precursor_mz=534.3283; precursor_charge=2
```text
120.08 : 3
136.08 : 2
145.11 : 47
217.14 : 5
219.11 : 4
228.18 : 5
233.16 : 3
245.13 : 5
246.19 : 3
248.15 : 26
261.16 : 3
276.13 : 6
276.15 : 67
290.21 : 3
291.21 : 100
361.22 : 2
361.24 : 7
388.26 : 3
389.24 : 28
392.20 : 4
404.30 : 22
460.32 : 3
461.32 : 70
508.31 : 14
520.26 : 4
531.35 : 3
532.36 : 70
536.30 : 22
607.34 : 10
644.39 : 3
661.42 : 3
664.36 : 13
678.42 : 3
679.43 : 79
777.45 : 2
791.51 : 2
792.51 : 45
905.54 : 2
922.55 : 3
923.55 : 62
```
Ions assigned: y1 (291.21), y2 (404.30), y3 (461.32), y4 (532.36), y5 (679.43), y6 (792.51), b1 (276.15), b2 (389.24), b3 (536.30), b4 (607.34), b5 (664.36), b6 (777.45), a1 (248.15), a2 (361.24), a3 (508.31), int. FA (219.11), int. IF-CO (233.16), int. IF (261.16), int. FAG (276.13), imm(F) (120.08), tag ion (145.11)
Leading candidate: (itraq4)-MIFAGIK(itraq4) - almost certain, 99%
Modified residues: an iTRAQ 4-plex tag on the N-terminus and an iTRAQ 4-plex tag on K7; Chemical formula: C45[13C]6H86N10[15N]2O10S; Calculated monoisotopic mass: 1066.6453 Da; Explained intensity: 84%; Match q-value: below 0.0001; Residues the ladder does not order: none

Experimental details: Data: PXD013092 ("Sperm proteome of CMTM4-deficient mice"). Species of origin: Mus musculus. Experimental condition: material: sperm; itraq mix: Cmtm4 knockout and wild type. enzyme=trypsin. Which instrument? Q Exactive.